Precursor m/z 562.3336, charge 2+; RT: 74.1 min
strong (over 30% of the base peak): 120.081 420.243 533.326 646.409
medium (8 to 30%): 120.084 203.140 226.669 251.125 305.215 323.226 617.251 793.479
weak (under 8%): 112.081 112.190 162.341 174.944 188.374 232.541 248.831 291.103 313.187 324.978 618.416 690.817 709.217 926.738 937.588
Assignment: [TMTpro]-DLLFQAL (0.95)
PTMs: a TMTpro tag on the N-terminus
Monoisotopic mass: 1122.6610 Da
Error: -7.4 ppm
Bond coverage: 5 of 6
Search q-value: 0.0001
Observed mass: 1122.653 Da
Order taken from the database: A6-L7
Peak annotations: 120.081 [imm. F], 203.140 [y2], 305.215 [intact tag], 313.187 [y3-H2O], 420.243 [b1], 533.326 [b2], 618.416 [a3], 646.409 [b3], 793.479 [b4]

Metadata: Organism(s): Homo sapiens. Proteolysis: trypsin. MS2 spectra: HCD, acquired on Orbitrap Exploris 480.